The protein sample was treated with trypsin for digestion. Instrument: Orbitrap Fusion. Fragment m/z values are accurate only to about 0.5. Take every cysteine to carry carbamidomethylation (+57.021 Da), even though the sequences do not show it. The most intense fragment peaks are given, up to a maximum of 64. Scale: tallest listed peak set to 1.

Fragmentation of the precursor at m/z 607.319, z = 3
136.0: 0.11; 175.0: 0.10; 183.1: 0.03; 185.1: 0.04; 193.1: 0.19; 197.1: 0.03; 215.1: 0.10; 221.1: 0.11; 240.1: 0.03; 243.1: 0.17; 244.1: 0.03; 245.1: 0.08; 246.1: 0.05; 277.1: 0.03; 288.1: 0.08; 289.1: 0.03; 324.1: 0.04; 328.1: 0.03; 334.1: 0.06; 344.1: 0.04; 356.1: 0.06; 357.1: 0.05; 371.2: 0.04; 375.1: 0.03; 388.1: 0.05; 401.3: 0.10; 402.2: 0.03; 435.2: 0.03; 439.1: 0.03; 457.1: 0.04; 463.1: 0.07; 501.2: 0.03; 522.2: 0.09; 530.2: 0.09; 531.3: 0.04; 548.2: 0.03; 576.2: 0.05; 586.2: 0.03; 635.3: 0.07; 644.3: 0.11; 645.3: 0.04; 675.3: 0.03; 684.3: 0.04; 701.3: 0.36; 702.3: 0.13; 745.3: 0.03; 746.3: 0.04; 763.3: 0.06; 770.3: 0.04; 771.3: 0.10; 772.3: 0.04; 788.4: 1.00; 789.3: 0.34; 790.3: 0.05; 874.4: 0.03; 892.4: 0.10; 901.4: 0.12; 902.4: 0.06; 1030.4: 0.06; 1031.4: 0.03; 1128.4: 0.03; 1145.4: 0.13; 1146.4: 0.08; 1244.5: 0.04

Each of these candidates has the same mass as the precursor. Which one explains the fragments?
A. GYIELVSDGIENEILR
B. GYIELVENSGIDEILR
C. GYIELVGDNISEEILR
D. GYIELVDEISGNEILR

D = GYIELVDEISGNEILR. Tally of matched b and y ions: 12 for A, 13 for B, 12 for C and 17 for D.

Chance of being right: 0.99
Assigned peaks: y1 175.0; y2 288.1; y3 401.3; y4 530.2; y5 644.3; y6 701.3; y7 788.4; y8 901.4; y9 1030.4; y10 1145.4; y11 1244.5; b2 221.1; b3 334.1; b4 463.1; b5 576.2; b6 675.3; y6-NH3 684.3; y7-H2O 770.3; y7-NH3 771.3; y10-NH3 1128.4; a2 193.1; a4 435.2; imm Y 136.0; y3 13C 402.2; y4 13C 531.3; y5 13C 645.3; y6 13C 702.3; y7 13C 789.3; y8 13C 902.4; y9 13C 1031.4; y10 13C 1146.4